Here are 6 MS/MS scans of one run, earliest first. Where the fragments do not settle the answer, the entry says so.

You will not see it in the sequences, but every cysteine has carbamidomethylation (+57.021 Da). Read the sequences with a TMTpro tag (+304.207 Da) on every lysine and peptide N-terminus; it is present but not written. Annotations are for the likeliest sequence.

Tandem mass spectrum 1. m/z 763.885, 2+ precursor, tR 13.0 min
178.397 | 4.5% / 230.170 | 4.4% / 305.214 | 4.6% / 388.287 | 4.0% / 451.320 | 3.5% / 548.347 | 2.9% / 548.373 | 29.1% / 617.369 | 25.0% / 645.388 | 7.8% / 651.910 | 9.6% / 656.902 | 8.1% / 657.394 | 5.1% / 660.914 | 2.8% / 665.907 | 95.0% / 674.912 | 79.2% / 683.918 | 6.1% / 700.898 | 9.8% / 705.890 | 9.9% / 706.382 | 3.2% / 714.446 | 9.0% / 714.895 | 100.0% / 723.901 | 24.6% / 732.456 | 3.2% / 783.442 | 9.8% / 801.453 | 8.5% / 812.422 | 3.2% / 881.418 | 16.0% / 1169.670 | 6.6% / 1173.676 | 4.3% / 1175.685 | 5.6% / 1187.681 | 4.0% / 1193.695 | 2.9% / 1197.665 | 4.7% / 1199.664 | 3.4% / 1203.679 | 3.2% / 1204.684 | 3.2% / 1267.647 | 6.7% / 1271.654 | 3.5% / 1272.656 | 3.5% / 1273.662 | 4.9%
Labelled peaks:
  714.895 p-H3PO4²⁺
  548.373 y2
  617.369 b3-H3PO4
  881.418 b5-H3PO4
  714.446 y4-H3PO4
  305.214 tag ion
  451.320 y1
  812.422 y4
  548.347 b2
Proposed peptide: SRS[Phospho]PS[Phospho]PK - 98%
Elemental formula: C47[13C]14H107N13[15N]4O23P2 | Bonds covered: 4 of 6 | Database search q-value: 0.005

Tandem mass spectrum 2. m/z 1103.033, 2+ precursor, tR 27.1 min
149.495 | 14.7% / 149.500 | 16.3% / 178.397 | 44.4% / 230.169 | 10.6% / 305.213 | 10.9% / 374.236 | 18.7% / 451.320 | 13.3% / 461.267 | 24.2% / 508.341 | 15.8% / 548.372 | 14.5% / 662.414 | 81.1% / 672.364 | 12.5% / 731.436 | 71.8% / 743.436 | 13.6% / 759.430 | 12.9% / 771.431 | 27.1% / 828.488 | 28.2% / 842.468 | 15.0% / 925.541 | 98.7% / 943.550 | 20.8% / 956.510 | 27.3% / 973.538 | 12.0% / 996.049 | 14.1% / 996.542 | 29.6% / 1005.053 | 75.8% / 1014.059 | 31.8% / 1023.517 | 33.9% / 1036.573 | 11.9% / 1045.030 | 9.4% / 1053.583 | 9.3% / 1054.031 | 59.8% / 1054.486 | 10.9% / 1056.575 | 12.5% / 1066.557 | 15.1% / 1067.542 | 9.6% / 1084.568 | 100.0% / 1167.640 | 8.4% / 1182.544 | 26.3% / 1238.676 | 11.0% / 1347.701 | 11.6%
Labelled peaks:
  1084.568 b8-H3PO4
  925.541 y7-H3PO4
  662.414 y4
  731.436 y5-H3PO4
  1023.517 y7
  828.488 y6-H3PO4
  956.510 b7-H3PO4
  771.431 b5-H3PO4
  1182.544 b8
  461.267 b2-H3PO4
  508.341 y2
  842.468 b6-H3PO4
  451.320 y1
  672.364 b4-H3PO4
  1238.676 y10-H3PO4
  1054.486 b7
  305.213 tag ion
  1167.640 y9-H3PO4
Proposed peptide: S[Phospho]SPNVANQPPS[Phospho]PGGK - 75% / SS[Phospho]PNVANQPPS[Phospho]PGGK - 25%
The peaks do not settle the modification site.
Organism: Homo sapiens

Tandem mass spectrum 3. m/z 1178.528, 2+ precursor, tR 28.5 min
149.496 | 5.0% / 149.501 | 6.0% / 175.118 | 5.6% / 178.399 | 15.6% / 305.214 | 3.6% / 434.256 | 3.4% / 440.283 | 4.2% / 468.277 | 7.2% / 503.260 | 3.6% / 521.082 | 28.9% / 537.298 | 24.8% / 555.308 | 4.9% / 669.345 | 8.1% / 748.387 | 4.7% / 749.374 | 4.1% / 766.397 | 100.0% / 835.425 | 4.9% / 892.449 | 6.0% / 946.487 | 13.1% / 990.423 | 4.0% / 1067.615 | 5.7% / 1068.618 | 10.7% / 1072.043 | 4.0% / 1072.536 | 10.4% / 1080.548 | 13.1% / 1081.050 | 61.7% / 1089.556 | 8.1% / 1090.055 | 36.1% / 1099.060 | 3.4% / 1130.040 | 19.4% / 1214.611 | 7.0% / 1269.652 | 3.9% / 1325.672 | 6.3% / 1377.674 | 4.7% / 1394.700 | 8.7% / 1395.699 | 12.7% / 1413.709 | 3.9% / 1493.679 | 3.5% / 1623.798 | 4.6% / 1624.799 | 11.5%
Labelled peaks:
  766.397 y6
  537.298 b2-H3PO4
  946.487 y8-H3PO4
  669.345 y5
  468.277 b1
  1214.611 b9-H3PO4
  1325.672 y12-H3PO4
  892.449 b6-H3PO4
  175.118 y1
  835.425 b5-H3PO4
  1623.798 y15-H3PO4
  440.283 a1
  749.374 y6-NH3
  990.423 b6
  305.214 tag ion
Proposed peptide: YS[Phospho]PSNGPPQPT[Phospho]PPPHYR - 85% / YSPS[Phospho]NGPPQPT[Phospho]PPPHYR - 10%
The peaks do not settle the modification site.
Elemental formula: C94[13C]7H149N25[15N]2O34P2 | Bonds covered: 5 of 16 | Organism: Homo sapiens

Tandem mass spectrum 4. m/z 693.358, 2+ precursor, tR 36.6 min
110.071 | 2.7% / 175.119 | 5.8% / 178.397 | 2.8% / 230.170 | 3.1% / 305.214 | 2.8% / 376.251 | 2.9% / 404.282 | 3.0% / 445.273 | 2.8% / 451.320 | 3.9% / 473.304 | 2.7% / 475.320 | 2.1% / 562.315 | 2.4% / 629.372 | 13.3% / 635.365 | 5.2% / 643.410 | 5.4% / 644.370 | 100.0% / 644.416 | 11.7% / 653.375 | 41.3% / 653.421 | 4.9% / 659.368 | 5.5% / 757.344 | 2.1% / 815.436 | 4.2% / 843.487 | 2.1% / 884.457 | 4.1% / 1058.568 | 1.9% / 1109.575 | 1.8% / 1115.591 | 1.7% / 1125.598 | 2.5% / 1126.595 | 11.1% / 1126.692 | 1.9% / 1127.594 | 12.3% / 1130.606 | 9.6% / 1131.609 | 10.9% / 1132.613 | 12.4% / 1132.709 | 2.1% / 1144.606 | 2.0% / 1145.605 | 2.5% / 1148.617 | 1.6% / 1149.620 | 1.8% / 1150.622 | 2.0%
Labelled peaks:
  644.370 p-H3PO4²⁺
  629.372 y6
  175.119 y1
  659.368 b4-H3PO4
  815.436 y8
  884.457 y9-H3PO4
  404.282 b1
  305.214 tag ion
  473.304 b2-H3PO4
  843.487 b6-H3PO4
  757.344 b4
Proposed peptide: VS[Phospho]ADLAQAAR - 99%
Elemental formula: C49[13C]7H98N15[15N]2O21P | Bonds covered: 4 of 9 | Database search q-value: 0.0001 | Organism: Homo sapiens

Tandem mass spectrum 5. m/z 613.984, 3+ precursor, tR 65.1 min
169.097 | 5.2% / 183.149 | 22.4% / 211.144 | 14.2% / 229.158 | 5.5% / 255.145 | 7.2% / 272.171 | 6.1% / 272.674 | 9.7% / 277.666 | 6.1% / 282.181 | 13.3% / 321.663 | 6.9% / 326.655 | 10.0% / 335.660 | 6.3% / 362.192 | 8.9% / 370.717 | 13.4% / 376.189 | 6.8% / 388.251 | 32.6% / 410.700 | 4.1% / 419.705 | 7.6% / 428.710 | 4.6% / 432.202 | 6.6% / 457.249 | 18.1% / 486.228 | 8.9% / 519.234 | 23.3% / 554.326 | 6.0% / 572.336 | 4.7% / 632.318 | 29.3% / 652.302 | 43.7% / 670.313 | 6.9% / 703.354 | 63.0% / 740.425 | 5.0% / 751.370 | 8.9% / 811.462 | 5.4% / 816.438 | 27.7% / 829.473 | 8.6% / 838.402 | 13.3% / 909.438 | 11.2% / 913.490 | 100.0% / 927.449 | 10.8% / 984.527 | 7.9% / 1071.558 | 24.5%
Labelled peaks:
  913.490 y8
  703.354 y6
  652.302 b3-H2O
  632.318 y5
  816.438 y7
  1071.558 y10
  519.234 y4
  183.149 internal PL-CO
  457.249 y8²⁺
  211.144 internal PL
  282.181 internal APL
  838.402 b5-H2O
  909.438 b6-H2O
  927.449 b6
  486.228 b1
  751.370 b4-H2O
  829.473 b6-H3PO4
  984.527 y9
  255.145 y2-NH3
  670.313 b3
  432.202 y3
  272.171 y2
  169.097 internal AP
  572.336 b3-H3PO4
Proposed peptide: T[Phospho]PSVSAPLALSCPR - 99%
Elemental formula: C70[13C]7H132N19[15N]2O26PS | Bonds covered: 11 of 13 | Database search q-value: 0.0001 | Organism: Homo sapiens

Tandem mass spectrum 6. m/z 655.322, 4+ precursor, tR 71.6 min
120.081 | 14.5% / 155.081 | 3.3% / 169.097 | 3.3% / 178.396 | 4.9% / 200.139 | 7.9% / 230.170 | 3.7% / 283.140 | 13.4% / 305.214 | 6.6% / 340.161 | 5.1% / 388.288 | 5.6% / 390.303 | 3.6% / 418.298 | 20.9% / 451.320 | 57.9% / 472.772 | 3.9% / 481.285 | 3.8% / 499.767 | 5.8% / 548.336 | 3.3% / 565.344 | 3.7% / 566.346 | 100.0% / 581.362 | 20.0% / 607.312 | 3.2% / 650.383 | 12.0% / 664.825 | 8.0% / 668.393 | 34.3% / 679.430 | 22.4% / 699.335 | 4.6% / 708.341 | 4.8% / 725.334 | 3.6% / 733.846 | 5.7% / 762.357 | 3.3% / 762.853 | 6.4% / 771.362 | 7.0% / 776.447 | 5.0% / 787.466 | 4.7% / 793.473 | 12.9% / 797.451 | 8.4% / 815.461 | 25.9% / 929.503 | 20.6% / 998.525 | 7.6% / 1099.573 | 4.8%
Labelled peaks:
  566.346 y2
  451.320 y1
  668.393 b3
  815.461 b4
  679.430 y3
  418.298 b1
  929.503 b5
  581.362 b2
  120.081 immonium F
  283.140 internal PAN
  793.473 y4
  650.383 b3-H2O
  797.451 b4-H2O
  998.525 b6-H3PO4
  305.214 tag ion
  340.161 internal GPAN
  776.447 y4-NH3
  1099.573 b7-H3PO4
  787.466 a4
  472.772 y6-NH3²⁺
  481.285 y6²⁺
  390.303 a1
  548.336 y2-H2O
  155.081 internal GP
  169.097 internal PA
Proposed peptide: IYSFNS[Phospho]TNDSSGPANLDK - 95%
Elemental formula: C98[13C]14H175N24[15N]4O41P | Bonds covered: 10 of 17 | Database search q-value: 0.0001 | Organism: Homo sapiens

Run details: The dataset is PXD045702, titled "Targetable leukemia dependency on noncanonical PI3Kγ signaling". Source organism: Homo sapiens. The study examines the dependency of acute leukemia cells on noncanonical PI3Kγ signaling, including PAK1 as a substrate, and the effects of the PI3Kγ inhibitor eganelisib. These runs are two injections of one TMTpro-18plex multiplexed phosphopeptide-enriched sample, so the conditions are mixed within each run. Experimental condition: extract: phosphopeptide enrichment (Fe-NTA). For digestion, trypsin was used. The spectra come from Orbitrap Fusion Lumos, and fragmentation was by HCD.